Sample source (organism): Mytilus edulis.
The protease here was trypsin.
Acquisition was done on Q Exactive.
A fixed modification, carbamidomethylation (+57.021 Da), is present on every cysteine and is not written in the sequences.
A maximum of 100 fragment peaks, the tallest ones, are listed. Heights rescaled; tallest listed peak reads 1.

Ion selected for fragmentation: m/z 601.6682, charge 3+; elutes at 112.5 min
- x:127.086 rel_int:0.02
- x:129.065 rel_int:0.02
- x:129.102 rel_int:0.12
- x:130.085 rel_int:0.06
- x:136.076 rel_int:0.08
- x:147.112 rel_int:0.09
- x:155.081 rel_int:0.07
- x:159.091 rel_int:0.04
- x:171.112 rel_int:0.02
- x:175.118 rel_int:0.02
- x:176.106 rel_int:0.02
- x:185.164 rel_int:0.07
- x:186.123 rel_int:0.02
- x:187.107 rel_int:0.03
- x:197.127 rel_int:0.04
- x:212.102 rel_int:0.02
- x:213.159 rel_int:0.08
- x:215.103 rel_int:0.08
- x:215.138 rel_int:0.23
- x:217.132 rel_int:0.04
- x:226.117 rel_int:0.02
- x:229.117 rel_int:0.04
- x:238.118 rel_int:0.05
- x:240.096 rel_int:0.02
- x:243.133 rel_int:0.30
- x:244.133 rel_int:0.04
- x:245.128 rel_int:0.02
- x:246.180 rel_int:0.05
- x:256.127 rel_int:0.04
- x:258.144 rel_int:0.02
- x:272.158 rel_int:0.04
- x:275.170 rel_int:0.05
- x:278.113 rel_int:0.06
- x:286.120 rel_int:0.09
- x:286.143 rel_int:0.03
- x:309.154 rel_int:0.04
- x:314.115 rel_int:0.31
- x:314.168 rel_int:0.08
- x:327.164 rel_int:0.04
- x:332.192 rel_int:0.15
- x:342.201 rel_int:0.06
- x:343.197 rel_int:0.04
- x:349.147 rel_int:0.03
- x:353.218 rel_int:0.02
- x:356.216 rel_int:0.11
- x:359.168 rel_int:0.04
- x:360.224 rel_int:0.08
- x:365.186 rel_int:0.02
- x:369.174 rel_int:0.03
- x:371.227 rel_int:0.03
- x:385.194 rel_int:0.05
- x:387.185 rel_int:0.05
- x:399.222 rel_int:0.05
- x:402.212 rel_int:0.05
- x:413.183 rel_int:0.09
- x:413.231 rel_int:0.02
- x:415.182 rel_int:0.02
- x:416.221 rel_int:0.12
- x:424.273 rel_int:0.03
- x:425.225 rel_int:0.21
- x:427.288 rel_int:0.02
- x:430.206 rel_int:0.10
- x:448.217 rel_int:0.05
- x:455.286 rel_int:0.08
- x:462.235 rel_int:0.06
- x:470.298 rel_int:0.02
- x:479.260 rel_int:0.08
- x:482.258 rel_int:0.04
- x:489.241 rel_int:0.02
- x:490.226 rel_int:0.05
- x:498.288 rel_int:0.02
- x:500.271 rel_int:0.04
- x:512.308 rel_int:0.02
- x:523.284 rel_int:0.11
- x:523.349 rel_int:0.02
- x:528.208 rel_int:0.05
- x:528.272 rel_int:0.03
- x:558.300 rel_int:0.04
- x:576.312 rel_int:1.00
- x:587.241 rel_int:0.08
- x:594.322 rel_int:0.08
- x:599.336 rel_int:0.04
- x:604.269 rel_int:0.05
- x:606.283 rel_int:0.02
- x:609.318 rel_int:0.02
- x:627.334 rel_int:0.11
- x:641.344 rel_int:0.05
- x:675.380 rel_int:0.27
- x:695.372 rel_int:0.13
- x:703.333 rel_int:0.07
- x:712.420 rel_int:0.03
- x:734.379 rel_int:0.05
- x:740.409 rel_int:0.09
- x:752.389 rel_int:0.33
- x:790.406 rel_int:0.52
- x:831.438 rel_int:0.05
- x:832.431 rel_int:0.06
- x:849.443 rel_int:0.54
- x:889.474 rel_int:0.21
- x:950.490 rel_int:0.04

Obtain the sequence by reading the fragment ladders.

For the precursor at m/z 601.6682 in charge state 3+, the neutral mass is 1801.983 Da.

y ladder from the C-terminus, baseline water + proton = 19.018:
y1 147.112: +128.094 = K
y2 246.180: +99.068 = V
y3 360.224: +114.044 = N
y4 523.284: +163.060 = Y
y5 594.322: +71.038 = A
y6 695.372: +101.050 = T
y7 752.389: +57.017 = G
y8 849.443: +97.054 = P
y9 950.490: +101.047 = T
MH+ exceeds the last y ion by 852.50, corresponding to a stretch that the mass alone does not identify

b series read N-terminus first; origin at a proton (1.007):
b2 243.133: +242.126 = maybe E + L/I, or K + N; order not shown
b3 356.216: +113.083 = L/I
b4 455.286: +99.070 = V
b ion 740.409: +285.123 = a stretch that the mass alone does not identify

The complement of y 950.490 lies 113.10 from b 740.409: L/I

Putting the steps together: [242.126 Da]LV[285.123 Da]LTPGTAYNVK. This is not a full sequence. Any L could be I.

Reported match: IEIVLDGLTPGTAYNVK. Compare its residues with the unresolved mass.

242.126: IE, 242.127 by calculation
285.123: LDG, 285.132 by calculation
Total: 1801.983 Da calculated, 1801.983 Da from the precursor.

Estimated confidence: very high
Identified fragments: y1 147.11, y2 246.18, y3 360.22, y4 523.28, y5 594.32, y6 695.37, y7 752.39, y8 849.44, y8(2+) 425.23, y9 950.49, b2 243.13, b3 356.22, b4 455.29, b7 740.41, y1-H2O 129.10, y1-NH3 130.09, y3-NH3 343.20, y7-H2O 734.38, y8-H2O 831.44, y8-H2O(2+) 416.22, a2 215.14, a4 427.29, a7 712.42, internal TPG-H2O 238.12, internal TPG 256.13, internal GLT 272.16, internal PGTA 327.16, internal EIV 342.20, internal AYN 349.15, internal DGLT 387.19, internal LDGL 399.22, internal AYNV 448.22, internal PGTAY 490.23, internal PGTAYN 604.27, Imm-Y 136.08